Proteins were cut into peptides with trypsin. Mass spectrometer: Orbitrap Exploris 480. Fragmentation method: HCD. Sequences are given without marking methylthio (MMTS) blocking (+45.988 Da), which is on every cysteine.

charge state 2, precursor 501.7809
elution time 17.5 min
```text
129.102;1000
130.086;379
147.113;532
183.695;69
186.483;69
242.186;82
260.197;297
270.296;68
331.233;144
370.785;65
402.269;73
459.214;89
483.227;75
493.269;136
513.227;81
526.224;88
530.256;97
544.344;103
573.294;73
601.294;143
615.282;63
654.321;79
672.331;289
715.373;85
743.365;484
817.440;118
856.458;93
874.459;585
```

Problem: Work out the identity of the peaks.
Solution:
- 129.102: y1-18
- 130.086: y1-17
- 147.113: y1
- 242.186: y2-18
- 260.197: y2
- 331.233: y3
- 402.269: y4
- 459.214: b5
- 493.269: prec-17^2
- 513.227: b6-17
- 530.256: b6
- 544.344: y6
- 573.294: a7
- 601.294: b7
- 654.321: b8-18
- 672.331: b8
- 715.373: a9
- 743.365: b9
- 817.440: y9
- 856.458: b10
- 874.459: y10

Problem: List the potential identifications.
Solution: KGGSEAAAALK
Certainty: 99%
Alternatives: none found

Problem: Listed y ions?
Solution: y1, y2, y3, y4, y6, y9 and y10.